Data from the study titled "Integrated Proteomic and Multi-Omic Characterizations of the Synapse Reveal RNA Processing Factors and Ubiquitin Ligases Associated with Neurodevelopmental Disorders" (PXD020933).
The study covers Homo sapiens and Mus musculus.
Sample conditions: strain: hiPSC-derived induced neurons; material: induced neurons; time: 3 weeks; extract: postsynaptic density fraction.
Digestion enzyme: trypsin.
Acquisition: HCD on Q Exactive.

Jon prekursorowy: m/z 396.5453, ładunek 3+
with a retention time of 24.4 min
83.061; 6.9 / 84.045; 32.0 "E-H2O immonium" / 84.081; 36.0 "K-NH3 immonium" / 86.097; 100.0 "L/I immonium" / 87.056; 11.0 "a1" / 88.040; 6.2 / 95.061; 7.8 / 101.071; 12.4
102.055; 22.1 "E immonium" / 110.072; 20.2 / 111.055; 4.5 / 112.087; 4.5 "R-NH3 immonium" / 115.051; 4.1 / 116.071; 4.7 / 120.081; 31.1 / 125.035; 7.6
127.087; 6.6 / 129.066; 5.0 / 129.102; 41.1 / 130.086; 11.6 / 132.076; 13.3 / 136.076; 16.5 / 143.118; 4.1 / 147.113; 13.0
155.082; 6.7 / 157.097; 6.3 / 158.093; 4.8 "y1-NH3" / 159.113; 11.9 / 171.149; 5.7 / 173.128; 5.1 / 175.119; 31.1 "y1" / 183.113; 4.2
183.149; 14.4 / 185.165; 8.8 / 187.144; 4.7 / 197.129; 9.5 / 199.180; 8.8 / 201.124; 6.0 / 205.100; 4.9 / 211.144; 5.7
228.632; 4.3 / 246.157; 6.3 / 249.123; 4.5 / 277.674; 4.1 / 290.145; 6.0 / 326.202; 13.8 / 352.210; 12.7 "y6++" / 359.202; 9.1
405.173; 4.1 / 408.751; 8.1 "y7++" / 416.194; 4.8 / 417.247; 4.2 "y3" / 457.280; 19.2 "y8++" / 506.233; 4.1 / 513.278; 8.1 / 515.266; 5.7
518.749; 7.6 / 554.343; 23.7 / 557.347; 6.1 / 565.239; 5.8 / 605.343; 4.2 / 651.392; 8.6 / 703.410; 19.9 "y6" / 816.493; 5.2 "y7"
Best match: NC[+57.0215]PISAKLER
ID confidence: secure
Alternatives: none
Modifications: carbamidomethylation on C2 | Molecular formula: C49H86N16O16S | Mass error: +1.0 ppm | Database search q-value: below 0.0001 | Observed mass: 1186.614 Da | Order not shown by the fragments: N1-C2, S5-K7, L8-E9